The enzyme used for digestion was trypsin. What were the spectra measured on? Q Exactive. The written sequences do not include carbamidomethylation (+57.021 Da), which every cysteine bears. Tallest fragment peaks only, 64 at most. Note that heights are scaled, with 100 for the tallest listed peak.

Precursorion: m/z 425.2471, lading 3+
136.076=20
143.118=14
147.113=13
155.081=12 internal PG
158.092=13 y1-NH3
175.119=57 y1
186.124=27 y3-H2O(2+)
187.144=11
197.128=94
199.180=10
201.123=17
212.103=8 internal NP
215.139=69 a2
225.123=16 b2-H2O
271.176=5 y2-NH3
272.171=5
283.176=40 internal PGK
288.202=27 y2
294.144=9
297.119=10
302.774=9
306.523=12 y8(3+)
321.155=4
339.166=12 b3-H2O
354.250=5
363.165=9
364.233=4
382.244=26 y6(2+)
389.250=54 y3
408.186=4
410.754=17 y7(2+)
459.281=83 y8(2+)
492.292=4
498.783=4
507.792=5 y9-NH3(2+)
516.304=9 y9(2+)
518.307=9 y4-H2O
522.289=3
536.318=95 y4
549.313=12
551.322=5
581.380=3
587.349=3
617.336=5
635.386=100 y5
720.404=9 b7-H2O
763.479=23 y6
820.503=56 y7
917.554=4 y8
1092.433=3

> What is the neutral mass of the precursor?
That works out to 1272.719 Da: (m/z − 1.00728) × 3.

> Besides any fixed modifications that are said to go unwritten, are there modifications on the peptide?
The answer is no.

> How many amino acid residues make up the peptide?
Residues: 11.

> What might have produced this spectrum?
EINPGKVFTLR
ID confidence: 99%
Could also be: none close